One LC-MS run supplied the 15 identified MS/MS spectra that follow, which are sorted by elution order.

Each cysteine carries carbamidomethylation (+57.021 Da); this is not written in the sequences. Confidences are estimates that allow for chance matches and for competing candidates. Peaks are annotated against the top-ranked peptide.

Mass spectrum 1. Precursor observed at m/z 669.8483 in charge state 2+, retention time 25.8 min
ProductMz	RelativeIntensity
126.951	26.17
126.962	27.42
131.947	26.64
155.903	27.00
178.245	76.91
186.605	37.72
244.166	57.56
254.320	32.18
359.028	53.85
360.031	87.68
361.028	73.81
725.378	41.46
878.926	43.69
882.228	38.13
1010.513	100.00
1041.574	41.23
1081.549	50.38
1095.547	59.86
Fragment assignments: 244.166 [y2+]; 725.378 [y7+]; 1010.513 [y10+]; 1081.549 [y11+]; 1095.547 [b11+]
Proposed peptide: KEAPSTPAPSEPK
Confidence: fairly high
Elemental formula: C58H95N15O21; Monoisotopic mass: 1337.6827 Da; Neutral mass: 1337.682 Da

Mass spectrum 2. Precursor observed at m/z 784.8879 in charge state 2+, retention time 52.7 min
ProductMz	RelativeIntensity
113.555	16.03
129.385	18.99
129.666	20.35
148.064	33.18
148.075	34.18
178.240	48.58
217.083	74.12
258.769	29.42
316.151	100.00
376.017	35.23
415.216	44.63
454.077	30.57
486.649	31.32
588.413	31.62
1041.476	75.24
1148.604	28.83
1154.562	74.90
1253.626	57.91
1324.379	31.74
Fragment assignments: 1041.476 [y8+]; 1154.562 [y9+]; 1253.626 [y10+]; 217.083 [b2+]; 316.151 [b3+]; 415.216 [b4+]
Proposed peptide: SEVVITEDEEYKK
Confidence: fairly high
Elemental formula: C68H109N15O27; Monoisotopic mass: 1567.7617 Da; Neutral mass: 1567.761 Da

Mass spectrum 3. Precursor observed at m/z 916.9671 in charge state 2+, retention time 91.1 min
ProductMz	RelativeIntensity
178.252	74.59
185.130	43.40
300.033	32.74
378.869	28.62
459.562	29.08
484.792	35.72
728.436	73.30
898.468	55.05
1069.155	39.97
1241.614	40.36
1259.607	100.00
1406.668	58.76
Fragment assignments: 728.436 [y7+]; 1259.607 [y12+]; 1406.668 [y13+]; 185.130 [b2+]; 1241.614 [y12-H2O+]
Proposed peptide: ALLEFGTDEEPAKGEVK
Confidence: fairly high
Elemental formula: C81H129N19O29; Monoisotopic mass: 1831.9204 Da; Neutral mass: 1831.920 Da

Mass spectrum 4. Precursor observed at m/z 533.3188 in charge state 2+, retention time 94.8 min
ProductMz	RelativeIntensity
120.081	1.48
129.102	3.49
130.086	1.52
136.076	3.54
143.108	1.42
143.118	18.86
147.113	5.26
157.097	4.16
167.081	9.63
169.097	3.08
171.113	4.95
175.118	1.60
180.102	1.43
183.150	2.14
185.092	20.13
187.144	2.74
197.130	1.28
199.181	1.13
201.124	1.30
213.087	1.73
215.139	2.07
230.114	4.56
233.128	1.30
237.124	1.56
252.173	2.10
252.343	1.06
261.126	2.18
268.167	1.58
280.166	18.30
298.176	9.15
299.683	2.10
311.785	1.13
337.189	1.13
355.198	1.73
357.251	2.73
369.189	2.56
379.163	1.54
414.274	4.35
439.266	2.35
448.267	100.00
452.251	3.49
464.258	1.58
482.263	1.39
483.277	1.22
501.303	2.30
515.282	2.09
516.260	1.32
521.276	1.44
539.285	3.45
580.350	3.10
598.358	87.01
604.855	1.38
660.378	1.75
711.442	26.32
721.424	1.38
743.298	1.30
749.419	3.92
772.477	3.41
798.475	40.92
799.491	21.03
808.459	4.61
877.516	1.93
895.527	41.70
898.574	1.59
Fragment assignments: 147.113 [y1+]; 357.251 [y3+]; 414.274 [y4+]; 501.303 [y5+]; 598.358 [y6+]; 299.683 [y6++]; 711.442 [y7+]; 798.475 [y8+]; 895.527 [y9+]; 448.267 [y9++]; 171.113 [b2+]; 268.167 [b3+]; 355.198 [b4+]; 129.102 [y1-H2O+]; 130.086 [y1-NH3+]; 580.350 [y6-H2O+]; 877.516 [y9-H2O+]; 439.266 [y9-H2O++]; 337.189 [b4-H2O+]; 143.118 [a2+]; 157.097 [int. PS-CO]; 167.081 [int. PS-H2O]; 185.092 [int. PS]; 201.124 [int. SL]; 280.166 [int. IPS-H2O]; 298.176 [int. IPS]; 452.251 [int. PSGPI]; 482.263 [int. PSLPS]; 539.285 [int. PSLPSG]
Proposed peptide: GIPSLPSGPIK
Confidence: high
Elemental formula: C49H84N12O14; Monoisotopic mass: 1064.6230 Da; Neutral mass: 1064.623 Da

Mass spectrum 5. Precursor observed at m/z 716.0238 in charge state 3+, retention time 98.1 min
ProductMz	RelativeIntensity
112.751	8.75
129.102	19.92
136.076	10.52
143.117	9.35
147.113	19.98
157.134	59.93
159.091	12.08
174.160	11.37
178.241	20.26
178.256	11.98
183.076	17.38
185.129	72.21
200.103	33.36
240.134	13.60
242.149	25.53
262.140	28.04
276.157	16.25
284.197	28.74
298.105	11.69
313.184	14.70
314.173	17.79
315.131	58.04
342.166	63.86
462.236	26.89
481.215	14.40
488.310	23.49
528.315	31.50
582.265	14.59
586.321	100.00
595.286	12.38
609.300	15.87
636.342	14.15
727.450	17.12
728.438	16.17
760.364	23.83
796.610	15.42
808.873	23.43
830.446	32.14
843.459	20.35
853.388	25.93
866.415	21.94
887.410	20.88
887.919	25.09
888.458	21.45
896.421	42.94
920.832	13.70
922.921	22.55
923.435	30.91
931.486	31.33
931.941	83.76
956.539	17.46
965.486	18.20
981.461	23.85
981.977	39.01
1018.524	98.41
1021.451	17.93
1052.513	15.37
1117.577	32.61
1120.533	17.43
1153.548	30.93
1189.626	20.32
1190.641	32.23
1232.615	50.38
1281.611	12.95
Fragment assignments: 147.113 [y1+]; 276.157 [y2+]; 462.236 [y3+]; 609.300 [y4+]; 866.415 [y6+]; 965.486 [y7+]; 1052.513 [y8+]; 1153.548 [y9+]; 1281.611 [y10+]; 760.364 [y12++]; 896.421 [y16++]; 931.941 [y17++]; 981.461 [y18++]; 185.129 [b2+]; 284.197 [b3+]; 129.102 [y1-H2O+]; 808.873 [y14-NH3++]; 887.410 [y16-H2O++]; 887.919 [y16-NH3++]; 922.921 [y17-H2O++]; 923.435 [y17-NH3++]; 157.134 [a2+]; 159.091 [imm(W)]
Proposed peptide: ALVASAGGHTQTSVEQFWEK
Confidence: high
Elemental formula: C95H144N26O31; Monoisotopic mass: 2145.0491 Da; Neutral mass: 2145.050 Da

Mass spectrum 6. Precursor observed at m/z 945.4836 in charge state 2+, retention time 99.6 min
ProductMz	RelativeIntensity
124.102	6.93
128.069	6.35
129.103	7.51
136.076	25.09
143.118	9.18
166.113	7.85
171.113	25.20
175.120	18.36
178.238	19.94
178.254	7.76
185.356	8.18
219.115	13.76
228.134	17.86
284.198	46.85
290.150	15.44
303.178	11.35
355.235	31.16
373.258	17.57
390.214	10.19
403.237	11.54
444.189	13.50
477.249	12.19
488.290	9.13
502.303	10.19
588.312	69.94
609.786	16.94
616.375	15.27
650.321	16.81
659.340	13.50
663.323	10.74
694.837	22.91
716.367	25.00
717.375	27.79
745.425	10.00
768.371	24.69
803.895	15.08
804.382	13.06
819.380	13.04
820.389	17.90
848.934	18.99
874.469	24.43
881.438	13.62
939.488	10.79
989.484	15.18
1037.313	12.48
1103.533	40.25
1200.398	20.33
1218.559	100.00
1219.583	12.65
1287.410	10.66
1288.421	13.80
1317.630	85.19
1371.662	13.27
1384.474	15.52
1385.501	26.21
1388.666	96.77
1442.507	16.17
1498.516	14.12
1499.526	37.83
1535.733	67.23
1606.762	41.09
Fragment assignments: 175.120 [y1+]; 373.258 [y3+]; 488.290 [y4+]; 616.375 [y5+]; 745.425 [y6+]; 874.469 [y7+]; 989.484 [y8+]; 1103.533 [y9+]; 1218.559 [y10+]; 609.786 [y10++]; 1317.630 [y11+]; 1388.666 [y12+]; 694.837 [y12++]; 1535.733 [y13+]; 768.371 [y13++]; 1606.762 [y14+]; 803.895 [y14++]; 171.113 [b2+]; 284.198 [b3+]; 355.235 [b4+]; 502.303 [b5+]; 650.321 [y11-H2O++]; 1371.662 [y12-NH3+]; 143.118 [a2+]; 219.115 [int. AF]; 290.150 [int. AFA]; 403.237 [int. IAFA]
Proposed peptide: AVIAFAVDNDEEKDVVR
Confidence: high
Elemental formula: C82H132N22O29; Monoisotopic mass: 1888.9531 Da; Neutral mass: 1888.953 Da

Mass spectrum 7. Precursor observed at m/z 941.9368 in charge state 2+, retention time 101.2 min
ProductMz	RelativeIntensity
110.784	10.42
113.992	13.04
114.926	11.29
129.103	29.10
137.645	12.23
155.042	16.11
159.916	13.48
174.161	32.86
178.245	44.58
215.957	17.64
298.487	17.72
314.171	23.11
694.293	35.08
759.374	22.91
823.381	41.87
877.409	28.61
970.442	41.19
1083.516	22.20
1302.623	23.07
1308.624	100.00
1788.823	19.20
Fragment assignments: 694.293 [y6+]; 970.442 [y8+]; 1083.516 [y9+]; 1308.624 [y12+]; 314.171 [b3+]; 129.103 [y1-H2O+]
Proposed peptide: AELM[+15.9949]NPAGIYICDGSQK
Confidence: fairly high
Elemental formula: C79H127N21O28S2; Monoisotopic mass: 1881.8601 Da; Neutral mass: 1881.859 Da

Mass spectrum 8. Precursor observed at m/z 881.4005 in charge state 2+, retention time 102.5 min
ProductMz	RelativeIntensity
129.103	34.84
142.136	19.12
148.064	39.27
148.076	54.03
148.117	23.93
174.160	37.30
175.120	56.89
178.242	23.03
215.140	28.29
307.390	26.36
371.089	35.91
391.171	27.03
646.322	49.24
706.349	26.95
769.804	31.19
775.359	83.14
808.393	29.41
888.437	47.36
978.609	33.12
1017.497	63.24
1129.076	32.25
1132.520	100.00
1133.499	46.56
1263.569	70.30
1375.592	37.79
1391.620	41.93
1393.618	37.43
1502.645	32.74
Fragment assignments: 175.120 [y1+]; 646.322 [y5+]; 775.359 [y6+]; 888.437 [y7+]; 1017.497 [y8+]; 1132.520 [y9+]; 1263.569 [y10+]; 1391.620 [y11+]; 1502.645 [y12-NH3+]; 215.140 [a2+]
Proposed peptide: LEQQMDELEENIDR
Confidence: high
Elemental formula: C71H116N20O30S; Monoisotopic mass: 1760.7887 Da; Neutral mass: 1760.786 Da

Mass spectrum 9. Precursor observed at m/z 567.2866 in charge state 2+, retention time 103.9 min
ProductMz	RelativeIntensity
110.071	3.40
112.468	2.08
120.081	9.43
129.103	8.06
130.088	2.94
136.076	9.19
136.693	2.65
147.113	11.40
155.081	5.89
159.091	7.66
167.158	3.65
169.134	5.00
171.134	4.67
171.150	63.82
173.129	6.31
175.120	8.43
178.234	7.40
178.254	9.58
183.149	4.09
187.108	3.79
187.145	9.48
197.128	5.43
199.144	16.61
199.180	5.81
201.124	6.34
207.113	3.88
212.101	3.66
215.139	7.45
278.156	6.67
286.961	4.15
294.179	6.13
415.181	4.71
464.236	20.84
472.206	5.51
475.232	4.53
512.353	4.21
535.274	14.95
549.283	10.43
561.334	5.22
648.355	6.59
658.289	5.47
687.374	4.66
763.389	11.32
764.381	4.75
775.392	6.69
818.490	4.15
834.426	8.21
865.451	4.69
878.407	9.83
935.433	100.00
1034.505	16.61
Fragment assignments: 147.113 [y1+]; 278.156 [y2+]; 464.236 [y3+]; 535.274 [y4+]; 648.355 [y5+]; 763.389 [y6+]; 878.407 [y7+]; 935.433 [y8+]; 1034.505 [y9+]; 199.144 [b2+]; 129.103 [y1-H2O+]; 130.088 [y1-NH3+]; 171.150 [a2+]; 415.181 [int. DDIA]; 159.091 [imm(W)]
Proposed peptide: VVGDDIAWMK
Confidence: high
Elemental formula: C51H80N12O15S; Monoisotopic mass: 1132.5587 Da; Neutral mass: 1132.559 Da

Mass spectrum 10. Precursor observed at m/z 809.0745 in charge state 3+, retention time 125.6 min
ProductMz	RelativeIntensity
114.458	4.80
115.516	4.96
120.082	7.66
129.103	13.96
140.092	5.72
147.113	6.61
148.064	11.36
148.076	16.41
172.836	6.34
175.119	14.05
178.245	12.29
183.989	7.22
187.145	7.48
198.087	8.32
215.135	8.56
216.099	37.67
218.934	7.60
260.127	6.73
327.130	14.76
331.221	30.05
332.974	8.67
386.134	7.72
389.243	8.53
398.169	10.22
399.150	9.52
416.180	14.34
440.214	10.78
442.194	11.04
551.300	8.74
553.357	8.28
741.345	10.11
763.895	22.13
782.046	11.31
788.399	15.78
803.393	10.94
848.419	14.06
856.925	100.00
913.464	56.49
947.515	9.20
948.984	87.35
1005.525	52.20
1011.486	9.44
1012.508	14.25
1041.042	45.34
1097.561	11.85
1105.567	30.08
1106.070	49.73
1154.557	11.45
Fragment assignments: 175.119 [y1+]; 331.221 [y2+]; 763.895 [y12++]; 856.925 [y14++]; 913.464 [y15++]; 948.984 [y16++]; 1005.525 [y17++]; 1041.042 [y18++]; 1105.567 [y19++]; 216.099 [b2+]; 416.180 [b4+]; 1154.557 [y9-NH3+]; 848.419 [y14-NH3++]; 198.087 [b2-H2O+]; 327.130 [b3-H2O+]; 398.169 [b4-H2O+]; 399.150 [b4-NH3+]; 803.393 [prec-NH3+++]; 120.082 [imm(F)]; 1106.070 [y19++ 13C]
Proposed peptide: NTEALALGENQLTSIYNFDRR
Confidence: fairly high
Elemental formula: C104H165N31O36; Monoisotopic mass: 2424.2034 Da; Neutral mass: 2424.202 Da

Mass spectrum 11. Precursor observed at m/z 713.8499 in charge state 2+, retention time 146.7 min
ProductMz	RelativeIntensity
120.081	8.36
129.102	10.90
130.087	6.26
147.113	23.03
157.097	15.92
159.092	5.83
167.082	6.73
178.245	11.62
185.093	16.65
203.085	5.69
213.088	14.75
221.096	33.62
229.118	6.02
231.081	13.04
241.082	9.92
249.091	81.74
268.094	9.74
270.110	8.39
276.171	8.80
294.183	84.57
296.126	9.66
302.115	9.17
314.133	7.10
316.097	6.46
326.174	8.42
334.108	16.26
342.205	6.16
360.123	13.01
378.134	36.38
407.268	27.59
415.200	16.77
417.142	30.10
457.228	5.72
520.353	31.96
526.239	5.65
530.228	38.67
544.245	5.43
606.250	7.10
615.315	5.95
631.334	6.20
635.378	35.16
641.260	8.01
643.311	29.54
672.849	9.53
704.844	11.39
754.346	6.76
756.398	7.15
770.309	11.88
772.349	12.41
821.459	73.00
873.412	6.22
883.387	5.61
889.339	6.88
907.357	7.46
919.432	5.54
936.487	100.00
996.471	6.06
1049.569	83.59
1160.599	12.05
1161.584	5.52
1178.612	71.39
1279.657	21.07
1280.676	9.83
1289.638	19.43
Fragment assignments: 147.113 [y1+]; 294.183 [y2+]; 407.268 [y3+]; 520.353 [y4+]; 635.378 [y5+]; 821.459 [y6+]; 936.487 [y7+]; 1049.569 [y8+]; 1178.612 [y9+]; 1279.657 [y10+]; 249.091 [b2+]; 378.134 [b3+]; 606.250 [b5+]; 907.357 [b7+]; 129.102 [y1-H2O+]; 130.087 [y1-NH3+]; 276.171 [y2-H2O+]; 1160.599 [y9-H2O+]; 1161.584 [y9-NH3+]; 631.334 [y10-H2O++]; 185.093 [b2-CH4SO+]; 231.081 [b2-H2O+]; 360.123 [b3-H2O+]; 889.339 [b7-H2O+]; 221.096 [a2+]; 704.844 [prec-H2O++]; 229.118 [int. LD]; 302.115 [int. DW]; 342.205 [int. DLI]; 415.200 [int. LDW]; 417.142 [int. DWD]; 530.228 [int. LDWD]; 544.245 [int. ELDW]; 120.081 [imm(F)]; 159.092 [imm(W)]
Proposed peptide: M[+15.9949]TELDWDLIFK
Confidence: high
Elemental formula: C66H99N13O20S; Monoisotopic mass: 1425.6850 Da; Neutral mass: 1425.685 Da

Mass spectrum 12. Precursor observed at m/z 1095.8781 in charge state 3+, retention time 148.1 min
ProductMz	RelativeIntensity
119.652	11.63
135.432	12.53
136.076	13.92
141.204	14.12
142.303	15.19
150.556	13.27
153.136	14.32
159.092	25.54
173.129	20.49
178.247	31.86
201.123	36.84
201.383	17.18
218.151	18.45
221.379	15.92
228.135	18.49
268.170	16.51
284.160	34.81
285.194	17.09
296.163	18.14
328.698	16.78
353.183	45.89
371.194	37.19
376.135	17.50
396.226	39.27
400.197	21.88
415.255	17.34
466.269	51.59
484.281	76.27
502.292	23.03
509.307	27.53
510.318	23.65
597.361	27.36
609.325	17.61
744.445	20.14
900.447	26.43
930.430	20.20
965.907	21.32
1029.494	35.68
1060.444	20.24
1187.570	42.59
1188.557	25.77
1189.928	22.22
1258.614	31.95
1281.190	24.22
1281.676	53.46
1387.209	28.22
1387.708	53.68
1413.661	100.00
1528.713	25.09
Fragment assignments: 218.151 [y2+]; 609.325 [y5+]; 900.447 [y7+]; 1029.494 [y8+]; 1187.570 [y10+]; 1413.661 [y12+]; 201.123 [b2+]; 502.292 [b5+]; 296.163 [y5-H2O++]; 284.160 [b3-H2O+]; 371.194 [b4-H2O+]; 484.281 [b5-H2O+]; 597.361 [b6-H2O+]; 173.129 [a2+]; 396.226 [int. PAVQ]; 415.255 [int. ITSL]; 509.307 [int. PAVQI]; 136.076 [imm(Y)]
Proposed peptide: SITSLLPAVQIAEGGASYNPESAEYQEYVAK
Confidence: fairly high
Elemental formula: C146H225N35O51; Monoisotopic mass: 3284.6089 Da; Neutral mass: 3284.612 Da

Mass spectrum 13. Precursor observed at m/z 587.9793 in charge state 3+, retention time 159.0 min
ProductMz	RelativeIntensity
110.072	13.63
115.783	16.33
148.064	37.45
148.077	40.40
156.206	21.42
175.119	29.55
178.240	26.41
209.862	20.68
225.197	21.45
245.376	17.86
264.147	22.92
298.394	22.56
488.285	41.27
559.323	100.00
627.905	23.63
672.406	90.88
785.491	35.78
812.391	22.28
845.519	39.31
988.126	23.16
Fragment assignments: 175.119 [y1+]; 488.285 [y4+]; 559.323 [y5+]; 672.406 [y6+]; 785.491 [y7+]
Proposed peptide: IQCIDISM[+15.9949]ILAEAIR
Confidence: fairly high
Elemental formula: C75H132N20O24S2; Monoisotopic mass: 1760.9165 Da; Neutral mass: 1760.916 Da

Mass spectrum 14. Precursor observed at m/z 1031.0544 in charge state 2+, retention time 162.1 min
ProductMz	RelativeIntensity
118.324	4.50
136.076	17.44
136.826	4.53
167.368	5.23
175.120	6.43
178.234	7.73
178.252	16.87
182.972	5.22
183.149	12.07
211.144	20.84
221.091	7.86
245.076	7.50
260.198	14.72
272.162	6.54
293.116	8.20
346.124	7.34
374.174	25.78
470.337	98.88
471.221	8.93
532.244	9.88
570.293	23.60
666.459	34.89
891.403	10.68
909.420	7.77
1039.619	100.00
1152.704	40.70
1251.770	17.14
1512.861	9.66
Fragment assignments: 260.198 [y2+]; 470.337 [y4+]; 666.459 [y6+]; 1039.619 [y9+]; 1152.704 [y10+]; 1251.770 [y11+]; 221.091 [b2+]; 909.420 [b8+]; 532.244 [b5-H2O+]; 891.403 [b8-H2O+]; 183.149 [int. LP-CO]; 211.144 [int. LP]; 245.076 [int. DE]; 272.162 [int. GLT]; 346.124 [int. TDE]; 374.174 [int. PFE]; 570.293 [int. PFEPV]; 136.076 [imm(Y)]
Proposed peptide: YGLTDEMVLPFEPVPIIK
Confidence: fairly high
Elemental formula: C98H153N19O27S; Monoisotopic mass: 2060.0904 Da; Neutral mass: 2060.094 Da

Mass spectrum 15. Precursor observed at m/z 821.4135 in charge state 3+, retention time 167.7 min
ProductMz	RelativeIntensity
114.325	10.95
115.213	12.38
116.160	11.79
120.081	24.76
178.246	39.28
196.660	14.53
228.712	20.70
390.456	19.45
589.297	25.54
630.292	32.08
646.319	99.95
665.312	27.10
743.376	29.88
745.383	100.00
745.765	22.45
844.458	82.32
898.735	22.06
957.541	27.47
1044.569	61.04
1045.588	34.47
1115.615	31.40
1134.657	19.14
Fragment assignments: 589.297 [y5+]; 646.319 [y6+]; 745.383 [y7+]; 844.458 [y8+]; 957.541 [y9+]; 1044.569 [y10+]; 1115.615 [y11+]; 630.292 [b6+]; 743.376 [b7+]; 120.081 [imm(F)]
Proposed peptide: QAADMILLDDNFASIVVGVEEGR
Confidence: fairly high
Elemental formula: C106H172N28O37S; Monoisotopic mass: 2461.2159 Da; Neutral mass: 2461.219 Da

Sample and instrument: organism=Caenorhabditis elegans. About 1,500 worms per replicate were lysed with SDS/guanidinium buffer, sonicated with glass beads, reduced, alkylated and digested by SP3. Label-free DDA HCD nanoLC-MS/MS used a 2 h gradient on a 50 cm C18 column with an Orbitrap Fusion Lumos. Recorded for this sample: material: whole body; genotype: wild type; treatment: Escherichia coli OP50 (control); time: 12 h post L4 (young adult); medium: peptone-free medium plates. Digestion of the proteins employed trypsin. Instrument used: Orbitrap Fusion Lumos. Fragmentation used: HCD.